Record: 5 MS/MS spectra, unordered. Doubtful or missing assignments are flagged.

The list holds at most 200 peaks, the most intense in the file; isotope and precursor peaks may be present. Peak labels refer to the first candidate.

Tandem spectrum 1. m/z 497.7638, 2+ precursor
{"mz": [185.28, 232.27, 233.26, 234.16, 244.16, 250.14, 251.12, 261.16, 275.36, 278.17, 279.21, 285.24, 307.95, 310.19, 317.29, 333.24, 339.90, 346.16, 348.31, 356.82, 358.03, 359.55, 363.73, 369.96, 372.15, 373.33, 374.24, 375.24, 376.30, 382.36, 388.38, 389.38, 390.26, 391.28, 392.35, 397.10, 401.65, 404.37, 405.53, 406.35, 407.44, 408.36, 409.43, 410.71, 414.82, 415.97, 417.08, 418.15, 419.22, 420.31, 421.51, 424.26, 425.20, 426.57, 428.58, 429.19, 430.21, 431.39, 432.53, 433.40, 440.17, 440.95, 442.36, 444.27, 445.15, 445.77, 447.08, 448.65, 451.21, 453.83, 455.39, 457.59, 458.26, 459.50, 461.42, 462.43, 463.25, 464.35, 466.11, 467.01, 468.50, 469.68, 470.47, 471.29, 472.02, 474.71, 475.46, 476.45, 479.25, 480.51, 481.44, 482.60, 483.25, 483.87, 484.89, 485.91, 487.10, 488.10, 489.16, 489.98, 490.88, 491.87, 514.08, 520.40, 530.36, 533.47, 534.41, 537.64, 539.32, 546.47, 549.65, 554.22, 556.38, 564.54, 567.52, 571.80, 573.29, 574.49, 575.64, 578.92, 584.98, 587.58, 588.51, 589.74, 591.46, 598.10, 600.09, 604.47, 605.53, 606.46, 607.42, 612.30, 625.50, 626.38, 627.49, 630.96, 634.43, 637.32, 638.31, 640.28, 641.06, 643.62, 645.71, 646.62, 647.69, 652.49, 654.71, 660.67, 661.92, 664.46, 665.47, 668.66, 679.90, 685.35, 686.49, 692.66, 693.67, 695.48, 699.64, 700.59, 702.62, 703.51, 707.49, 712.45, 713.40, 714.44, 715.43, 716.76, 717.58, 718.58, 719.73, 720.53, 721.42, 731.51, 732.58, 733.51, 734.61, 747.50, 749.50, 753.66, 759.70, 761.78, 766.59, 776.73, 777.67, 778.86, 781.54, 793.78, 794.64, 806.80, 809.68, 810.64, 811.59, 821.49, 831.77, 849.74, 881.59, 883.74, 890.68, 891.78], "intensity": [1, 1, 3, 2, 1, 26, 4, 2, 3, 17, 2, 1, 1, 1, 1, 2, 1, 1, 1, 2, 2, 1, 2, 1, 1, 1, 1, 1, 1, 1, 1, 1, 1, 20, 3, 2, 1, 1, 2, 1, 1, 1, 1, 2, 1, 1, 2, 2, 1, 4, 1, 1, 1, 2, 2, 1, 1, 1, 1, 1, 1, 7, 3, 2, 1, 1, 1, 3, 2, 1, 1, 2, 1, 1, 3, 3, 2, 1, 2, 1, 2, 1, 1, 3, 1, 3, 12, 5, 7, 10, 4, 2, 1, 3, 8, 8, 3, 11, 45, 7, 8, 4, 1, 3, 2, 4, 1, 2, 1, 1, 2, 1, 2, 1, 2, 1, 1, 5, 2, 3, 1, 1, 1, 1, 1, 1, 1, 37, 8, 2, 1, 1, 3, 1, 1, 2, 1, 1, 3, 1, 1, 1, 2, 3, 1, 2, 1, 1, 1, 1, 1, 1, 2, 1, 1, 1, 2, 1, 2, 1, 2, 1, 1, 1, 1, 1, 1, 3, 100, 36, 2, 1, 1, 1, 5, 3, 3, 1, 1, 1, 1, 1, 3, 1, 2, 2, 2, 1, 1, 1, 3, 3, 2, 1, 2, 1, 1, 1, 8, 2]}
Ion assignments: 275.36 = y3, 475.46 = y5, 604.47 = y6, 717.58 = y7, 278.17 = b2, 391.28 = b3, 520.40 = b4, 261.16 = b2-NH3, 250.14 = a2, 489.16 = parent-H2O++, 392.35 = b3 M+1, 605.53 = y6 M+1, 718.58 = y7 M+1
Match: NYLESLGAK
Reliability: leaning

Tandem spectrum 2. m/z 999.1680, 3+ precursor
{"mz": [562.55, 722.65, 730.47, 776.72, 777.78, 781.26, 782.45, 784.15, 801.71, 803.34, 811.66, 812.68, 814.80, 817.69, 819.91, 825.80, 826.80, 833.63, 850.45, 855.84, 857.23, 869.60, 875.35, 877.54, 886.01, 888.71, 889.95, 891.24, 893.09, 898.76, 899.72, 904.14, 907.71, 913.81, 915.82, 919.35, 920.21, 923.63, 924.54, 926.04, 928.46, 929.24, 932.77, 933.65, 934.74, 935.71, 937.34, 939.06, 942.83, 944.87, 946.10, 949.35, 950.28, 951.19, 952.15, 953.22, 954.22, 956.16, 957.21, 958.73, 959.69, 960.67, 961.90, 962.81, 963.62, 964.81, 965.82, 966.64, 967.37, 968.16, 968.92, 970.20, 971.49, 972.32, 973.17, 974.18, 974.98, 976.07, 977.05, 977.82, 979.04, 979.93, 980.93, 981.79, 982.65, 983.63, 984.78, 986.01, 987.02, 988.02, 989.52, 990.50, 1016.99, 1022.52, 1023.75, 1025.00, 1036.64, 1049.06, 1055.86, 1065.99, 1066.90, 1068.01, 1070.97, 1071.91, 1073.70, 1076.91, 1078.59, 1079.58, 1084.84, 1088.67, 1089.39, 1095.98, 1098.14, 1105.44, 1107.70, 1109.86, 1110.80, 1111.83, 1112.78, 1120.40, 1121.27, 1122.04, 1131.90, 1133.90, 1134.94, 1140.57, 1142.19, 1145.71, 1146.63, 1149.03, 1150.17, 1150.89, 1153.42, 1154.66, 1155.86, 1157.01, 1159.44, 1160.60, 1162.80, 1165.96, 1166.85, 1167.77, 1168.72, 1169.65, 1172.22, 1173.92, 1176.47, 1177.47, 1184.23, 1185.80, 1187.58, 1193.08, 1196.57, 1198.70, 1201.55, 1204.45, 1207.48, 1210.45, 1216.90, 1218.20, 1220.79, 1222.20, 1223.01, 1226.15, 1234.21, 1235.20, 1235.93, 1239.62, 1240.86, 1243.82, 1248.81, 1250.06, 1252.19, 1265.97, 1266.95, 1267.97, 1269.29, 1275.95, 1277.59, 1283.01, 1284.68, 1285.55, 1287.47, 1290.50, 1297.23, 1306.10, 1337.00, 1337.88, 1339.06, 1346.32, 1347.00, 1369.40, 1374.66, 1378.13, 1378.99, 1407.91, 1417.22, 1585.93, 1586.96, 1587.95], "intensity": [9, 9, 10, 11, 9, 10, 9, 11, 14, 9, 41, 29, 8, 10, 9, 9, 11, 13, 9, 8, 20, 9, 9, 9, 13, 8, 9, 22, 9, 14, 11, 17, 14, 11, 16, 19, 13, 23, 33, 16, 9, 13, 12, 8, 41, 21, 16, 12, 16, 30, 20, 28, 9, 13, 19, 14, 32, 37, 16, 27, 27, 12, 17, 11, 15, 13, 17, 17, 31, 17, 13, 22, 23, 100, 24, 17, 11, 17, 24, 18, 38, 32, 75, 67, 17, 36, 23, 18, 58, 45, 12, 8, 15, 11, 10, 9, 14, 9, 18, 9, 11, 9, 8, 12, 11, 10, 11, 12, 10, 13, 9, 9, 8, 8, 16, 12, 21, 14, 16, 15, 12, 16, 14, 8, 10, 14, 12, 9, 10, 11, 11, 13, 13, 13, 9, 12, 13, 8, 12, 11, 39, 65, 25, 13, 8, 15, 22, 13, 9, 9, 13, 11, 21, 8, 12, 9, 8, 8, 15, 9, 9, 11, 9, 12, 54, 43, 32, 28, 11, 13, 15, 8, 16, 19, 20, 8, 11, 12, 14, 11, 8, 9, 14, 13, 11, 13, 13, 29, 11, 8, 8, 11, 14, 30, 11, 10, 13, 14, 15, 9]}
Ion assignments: nothing assigned
Match: no peptide assigned

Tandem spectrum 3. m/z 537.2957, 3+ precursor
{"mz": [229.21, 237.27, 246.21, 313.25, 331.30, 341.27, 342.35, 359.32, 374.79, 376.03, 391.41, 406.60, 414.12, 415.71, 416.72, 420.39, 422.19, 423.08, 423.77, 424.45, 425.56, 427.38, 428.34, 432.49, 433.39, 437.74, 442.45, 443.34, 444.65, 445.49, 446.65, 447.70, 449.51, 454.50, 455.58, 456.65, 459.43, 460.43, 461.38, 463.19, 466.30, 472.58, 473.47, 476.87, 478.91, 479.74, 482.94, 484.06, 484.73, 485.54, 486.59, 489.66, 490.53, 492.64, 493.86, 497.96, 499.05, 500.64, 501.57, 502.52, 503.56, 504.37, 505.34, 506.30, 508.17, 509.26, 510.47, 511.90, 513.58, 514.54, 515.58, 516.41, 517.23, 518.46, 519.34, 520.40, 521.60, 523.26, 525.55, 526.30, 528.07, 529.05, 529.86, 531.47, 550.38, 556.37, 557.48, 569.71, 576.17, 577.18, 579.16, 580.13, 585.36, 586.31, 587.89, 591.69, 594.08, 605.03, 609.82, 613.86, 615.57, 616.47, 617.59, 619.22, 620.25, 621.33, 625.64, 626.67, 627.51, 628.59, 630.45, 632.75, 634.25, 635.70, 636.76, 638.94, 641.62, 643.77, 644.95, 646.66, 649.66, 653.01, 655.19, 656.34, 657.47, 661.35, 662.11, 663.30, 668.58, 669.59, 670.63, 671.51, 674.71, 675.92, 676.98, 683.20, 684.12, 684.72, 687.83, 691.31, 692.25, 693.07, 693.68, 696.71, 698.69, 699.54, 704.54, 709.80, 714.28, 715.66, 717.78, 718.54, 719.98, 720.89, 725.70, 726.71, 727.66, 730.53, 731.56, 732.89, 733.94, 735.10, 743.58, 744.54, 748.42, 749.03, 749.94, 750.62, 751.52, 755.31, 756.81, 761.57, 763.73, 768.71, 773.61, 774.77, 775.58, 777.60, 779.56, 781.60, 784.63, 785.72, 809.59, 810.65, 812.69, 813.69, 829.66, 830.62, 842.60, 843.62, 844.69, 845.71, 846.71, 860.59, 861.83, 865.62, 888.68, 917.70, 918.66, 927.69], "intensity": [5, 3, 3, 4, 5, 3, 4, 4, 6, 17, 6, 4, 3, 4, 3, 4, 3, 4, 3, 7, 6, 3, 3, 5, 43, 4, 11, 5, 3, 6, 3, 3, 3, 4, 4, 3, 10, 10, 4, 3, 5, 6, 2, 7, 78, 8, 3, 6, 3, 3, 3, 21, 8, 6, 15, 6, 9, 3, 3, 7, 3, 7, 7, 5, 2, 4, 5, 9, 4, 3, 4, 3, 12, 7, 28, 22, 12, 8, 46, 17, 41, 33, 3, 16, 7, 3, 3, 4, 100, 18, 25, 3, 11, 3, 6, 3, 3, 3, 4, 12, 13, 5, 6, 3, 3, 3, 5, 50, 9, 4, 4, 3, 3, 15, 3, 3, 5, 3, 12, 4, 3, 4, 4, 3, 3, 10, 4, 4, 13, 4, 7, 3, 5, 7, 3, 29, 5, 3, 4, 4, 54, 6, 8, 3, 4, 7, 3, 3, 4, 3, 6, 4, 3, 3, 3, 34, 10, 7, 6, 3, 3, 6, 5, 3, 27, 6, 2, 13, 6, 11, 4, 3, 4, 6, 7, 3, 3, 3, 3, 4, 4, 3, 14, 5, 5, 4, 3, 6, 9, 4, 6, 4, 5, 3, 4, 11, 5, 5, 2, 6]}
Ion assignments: 750.62 = y6, 499.05 = y8++, 576.17 = y10++, 626.67 = y11++, 683.20 = y12++, 726.71 = y13++, 755.31 = y14++, 460.43 = b5, 661.35 = b13++, 531.47 = parent-H2O+++, 461.38 = b5 M+1, 751.52 = y6 M+1
Match: TGSLTPGFVPLIHDR
Reliability: leaning

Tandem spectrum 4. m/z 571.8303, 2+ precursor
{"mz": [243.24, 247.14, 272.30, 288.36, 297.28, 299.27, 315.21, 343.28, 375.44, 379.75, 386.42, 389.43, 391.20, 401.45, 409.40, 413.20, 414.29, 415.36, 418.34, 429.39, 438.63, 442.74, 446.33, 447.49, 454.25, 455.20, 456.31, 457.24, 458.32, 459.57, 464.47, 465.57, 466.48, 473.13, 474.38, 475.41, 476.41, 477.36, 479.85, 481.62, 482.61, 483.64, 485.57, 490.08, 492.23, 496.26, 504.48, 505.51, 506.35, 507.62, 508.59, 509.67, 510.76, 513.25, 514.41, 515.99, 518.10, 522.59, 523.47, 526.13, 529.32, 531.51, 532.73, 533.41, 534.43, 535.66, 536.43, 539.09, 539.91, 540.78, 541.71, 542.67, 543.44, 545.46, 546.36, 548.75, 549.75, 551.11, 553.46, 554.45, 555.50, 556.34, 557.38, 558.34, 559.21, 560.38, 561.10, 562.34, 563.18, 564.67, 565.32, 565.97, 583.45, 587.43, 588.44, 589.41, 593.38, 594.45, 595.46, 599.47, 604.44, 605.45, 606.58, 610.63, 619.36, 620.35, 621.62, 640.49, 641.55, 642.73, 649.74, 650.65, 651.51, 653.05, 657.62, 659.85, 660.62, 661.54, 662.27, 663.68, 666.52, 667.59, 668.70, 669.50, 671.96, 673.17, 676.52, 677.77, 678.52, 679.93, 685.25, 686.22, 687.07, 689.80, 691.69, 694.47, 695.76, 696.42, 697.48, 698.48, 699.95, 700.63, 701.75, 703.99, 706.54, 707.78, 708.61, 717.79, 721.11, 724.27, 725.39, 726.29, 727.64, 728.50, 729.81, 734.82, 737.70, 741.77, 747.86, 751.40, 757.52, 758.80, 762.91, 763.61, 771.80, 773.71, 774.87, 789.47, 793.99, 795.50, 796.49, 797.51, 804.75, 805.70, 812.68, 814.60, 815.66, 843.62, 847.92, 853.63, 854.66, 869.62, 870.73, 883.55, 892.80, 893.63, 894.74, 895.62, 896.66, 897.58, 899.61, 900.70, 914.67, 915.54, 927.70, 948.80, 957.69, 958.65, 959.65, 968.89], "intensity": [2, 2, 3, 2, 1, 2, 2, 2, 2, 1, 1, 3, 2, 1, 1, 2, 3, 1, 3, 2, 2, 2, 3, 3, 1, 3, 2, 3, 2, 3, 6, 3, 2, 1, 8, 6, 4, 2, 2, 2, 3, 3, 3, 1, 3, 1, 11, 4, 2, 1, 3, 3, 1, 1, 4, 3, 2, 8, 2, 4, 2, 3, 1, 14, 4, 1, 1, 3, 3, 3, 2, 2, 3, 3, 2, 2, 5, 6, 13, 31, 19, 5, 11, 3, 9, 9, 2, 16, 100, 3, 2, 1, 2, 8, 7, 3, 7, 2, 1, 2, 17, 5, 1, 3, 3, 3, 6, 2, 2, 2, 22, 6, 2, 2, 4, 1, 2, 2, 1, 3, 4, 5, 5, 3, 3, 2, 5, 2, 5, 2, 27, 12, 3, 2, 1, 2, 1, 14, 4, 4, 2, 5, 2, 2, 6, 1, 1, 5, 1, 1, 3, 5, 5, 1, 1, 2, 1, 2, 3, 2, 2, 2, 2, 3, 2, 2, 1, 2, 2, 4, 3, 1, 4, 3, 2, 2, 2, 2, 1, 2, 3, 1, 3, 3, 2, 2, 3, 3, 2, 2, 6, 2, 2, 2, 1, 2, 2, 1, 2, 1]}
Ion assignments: 533.41 = y5, 604.44 = y6, 587.43 = y6-NH3, 563.18 = parent-H2O++, 534.43 = y5 M+1, 605.45 = y6 M+1
Match: QPISLAGSTLR
Reliability: leaning

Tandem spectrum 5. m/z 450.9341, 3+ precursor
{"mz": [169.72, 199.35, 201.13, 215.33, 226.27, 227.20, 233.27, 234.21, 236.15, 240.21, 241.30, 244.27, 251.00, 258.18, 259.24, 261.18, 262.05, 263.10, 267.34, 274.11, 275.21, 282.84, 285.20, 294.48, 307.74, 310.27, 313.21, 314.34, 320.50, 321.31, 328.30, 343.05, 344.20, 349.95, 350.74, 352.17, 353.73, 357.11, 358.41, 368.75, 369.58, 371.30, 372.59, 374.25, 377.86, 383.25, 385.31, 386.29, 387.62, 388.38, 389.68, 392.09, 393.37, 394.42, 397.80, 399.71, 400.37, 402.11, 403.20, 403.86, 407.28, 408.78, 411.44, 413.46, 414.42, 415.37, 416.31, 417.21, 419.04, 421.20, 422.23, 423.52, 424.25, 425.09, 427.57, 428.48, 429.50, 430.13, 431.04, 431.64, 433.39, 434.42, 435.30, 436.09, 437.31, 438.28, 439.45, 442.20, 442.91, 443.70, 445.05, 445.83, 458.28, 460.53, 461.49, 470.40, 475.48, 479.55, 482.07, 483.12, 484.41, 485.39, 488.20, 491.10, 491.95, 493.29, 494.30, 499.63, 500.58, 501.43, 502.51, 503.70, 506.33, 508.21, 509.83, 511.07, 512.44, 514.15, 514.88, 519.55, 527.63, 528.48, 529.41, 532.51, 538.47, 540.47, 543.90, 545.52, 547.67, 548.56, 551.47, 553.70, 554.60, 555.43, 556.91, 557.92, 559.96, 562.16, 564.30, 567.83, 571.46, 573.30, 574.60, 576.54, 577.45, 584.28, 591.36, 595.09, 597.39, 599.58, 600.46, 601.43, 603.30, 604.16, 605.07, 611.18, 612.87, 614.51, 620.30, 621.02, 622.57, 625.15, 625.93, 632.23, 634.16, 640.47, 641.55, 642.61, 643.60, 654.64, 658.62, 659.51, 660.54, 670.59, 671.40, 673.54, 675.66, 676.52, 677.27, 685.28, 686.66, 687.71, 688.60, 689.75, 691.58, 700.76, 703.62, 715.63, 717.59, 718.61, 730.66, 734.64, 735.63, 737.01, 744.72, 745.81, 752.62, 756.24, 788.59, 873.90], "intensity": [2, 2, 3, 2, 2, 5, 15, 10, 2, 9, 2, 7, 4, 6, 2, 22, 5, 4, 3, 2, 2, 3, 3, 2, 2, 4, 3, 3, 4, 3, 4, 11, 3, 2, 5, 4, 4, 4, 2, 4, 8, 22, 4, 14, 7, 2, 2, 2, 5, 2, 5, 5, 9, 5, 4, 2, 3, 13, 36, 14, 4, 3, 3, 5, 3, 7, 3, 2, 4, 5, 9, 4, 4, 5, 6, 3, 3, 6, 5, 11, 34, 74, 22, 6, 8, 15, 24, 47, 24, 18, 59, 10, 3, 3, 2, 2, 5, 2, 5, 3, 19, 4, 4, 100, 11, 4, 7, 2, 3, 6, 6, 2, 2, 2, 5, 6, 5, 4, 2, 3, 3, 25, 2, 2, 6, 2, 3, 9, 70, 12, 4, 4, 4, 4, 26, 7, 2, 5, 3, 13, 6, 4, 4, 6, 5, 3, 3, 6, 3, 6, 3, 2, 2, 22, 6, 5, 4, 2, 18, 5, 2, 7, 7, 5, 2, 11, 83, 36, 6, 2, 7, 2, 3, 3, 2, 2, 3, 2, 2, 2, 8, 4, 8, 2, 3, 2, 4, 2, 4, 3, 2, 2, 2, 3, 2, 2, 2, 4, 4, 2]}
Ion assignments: 402.11 = y4, 640.47 = y6, 434.42 = y8++, 491.10 = y9++, 547.67 = y10++, 604.16 = y11++, 403.20 = y11+++, 258.18 = b3, 371.30 = b4, 484.41 = b5, 597.39 = b6, 240.21 = b3-H2O, 445.05 = parent-H2O+++, 485.39 = b5 M+1
Match: GSLILINTHGLGR
Reliability: tentative

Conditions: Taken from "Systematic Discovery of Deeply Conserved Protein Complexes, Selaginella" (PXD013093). The material is from Selaginella moellendorffii. The protein sample was treated with trypsin for digestion. The measurements were made on Orbitrap Fusion Lumos. Low-resolution MS/MS; allow 0.5 m/z on fragment masses.